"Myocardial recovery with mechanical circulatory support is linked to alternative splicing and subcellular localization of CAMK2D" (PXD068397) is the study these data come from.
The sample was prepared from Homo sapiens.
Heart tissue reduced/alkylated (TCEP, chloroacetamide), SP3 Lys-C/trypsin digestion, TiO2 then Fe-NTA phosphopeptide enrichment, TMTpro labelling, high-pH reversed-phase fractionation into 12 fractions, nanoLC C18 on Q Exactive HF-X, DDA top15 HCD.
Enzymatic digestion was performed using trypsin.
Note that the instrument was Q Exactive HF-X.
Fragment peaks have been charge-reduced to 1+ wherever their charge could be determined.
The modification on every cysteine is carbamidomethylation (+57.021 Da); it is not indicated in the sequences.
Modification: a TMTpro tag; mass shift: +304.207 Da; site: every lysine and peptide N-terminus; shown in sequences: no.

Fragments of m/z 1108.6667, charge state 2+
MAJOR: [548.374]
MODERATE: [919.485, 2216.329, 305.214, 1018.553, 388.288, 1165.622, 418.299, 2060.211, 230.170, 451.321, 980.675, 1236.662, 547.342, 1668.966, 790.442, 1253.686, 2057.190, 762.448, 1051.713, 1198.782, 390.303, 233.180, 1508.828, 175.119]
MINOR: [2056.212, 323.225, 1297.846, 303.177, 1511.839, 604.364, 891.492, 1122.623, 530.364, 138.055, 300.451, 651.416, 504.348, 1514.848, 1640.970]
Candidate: LEGWEVFAKPK
Confidence: very high
Modifications: only the fixed ones
Theoretical neutral mass: 2215.3187 Da
Precursor error: +0.1 ppm
Measured neutral mass: 2215.319 Da
Residues the ladder does not order: none
Assignments: y2 = 548.374, b5 = 919.485, parent = 2216.329, whole tag = 305.214, b6 = 1018.553, b7 = 1165.622, b1 = 418.299, y1 = 451.321, y3 = 980.675, b8 = 1236.662, b2 = 547.342, b9 = 1668.966, b4 = 790.442, a4 = 762.448, y4 = 1051.713, y5 = 1198.782, a1 = 390.303, y6 = 1297.846, b3 = 604.364, a5 = 891.492, y2-H2O = 530.364, internal FAK = 651.416, internal AK = 504.348, a9 = 1640.970